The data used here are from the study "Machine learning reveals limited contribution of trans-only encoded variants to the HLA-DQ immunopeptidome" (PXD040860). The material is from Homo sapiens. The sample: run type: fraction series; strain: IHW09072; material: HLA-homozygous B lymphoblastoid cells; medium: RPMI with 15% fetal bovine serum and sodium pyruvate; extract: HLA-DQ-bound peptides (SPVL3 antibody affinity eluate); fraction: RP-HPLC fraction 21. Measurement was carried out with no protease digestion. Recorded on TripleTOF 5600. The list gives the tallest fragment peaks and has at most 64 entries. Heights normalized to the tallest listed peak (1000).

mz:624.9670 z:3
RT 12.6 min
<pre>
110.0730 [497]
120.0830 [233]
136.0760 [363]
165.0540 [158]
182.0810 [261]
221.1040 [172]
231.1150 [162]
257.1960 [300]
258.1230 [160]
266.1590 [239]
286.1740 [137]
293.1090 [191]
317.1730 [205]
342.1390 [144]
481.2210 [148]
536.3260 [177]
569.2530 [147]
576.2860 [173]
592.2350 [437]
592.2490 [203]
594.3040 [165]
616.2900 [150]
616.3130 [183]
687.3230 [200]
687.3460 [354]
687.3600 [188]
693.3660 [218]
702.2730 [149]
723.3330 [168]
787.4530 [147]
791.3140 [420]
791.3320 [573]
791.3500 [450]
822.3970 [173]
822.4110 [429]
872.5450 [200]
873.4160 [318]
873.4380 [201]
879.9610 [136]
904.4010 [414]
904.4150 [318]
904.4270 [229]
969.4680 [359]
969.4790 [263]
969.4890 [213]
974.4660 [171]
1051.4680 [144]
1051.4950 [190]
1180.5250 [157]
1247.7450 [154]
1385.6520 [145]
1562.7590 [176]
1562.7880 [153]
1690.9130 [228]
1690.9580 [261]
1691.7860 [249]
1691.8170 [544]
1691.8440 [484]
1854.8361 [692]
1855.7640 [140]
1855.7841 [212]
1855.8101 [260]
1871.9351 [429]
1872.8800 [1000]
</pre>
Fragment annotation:
ion	m/z
p	1872.8800
y7	791.3320
b15	1691.8170
imm(H)	110.0730
y5	592.2350
b7	822.4110
imm(Y)	136.0760
y8	904.4150
b8	969.4790
y1	182.0810
b2	266.1590
imm(F)	120.0830
b6	693.3660
y2-18	293.1090
b14	1562.7590
y10	1180.5250
Proposed sequence: HKAQVEEFLAQHGSEY - 98%
Mods: none
Elemental formula: C83H121N23O27
Theoretical neutral mass: 1871.8802 Da
Mass error: -0.6 ppm
Intensity explained: 35%
Backbone bonds with an ion: 8 of 15
From protein: Procollagen-lysine,2-oxoglutarate 5-dioxygenase 1 (PLOD1, Q02809)
Location: 329-344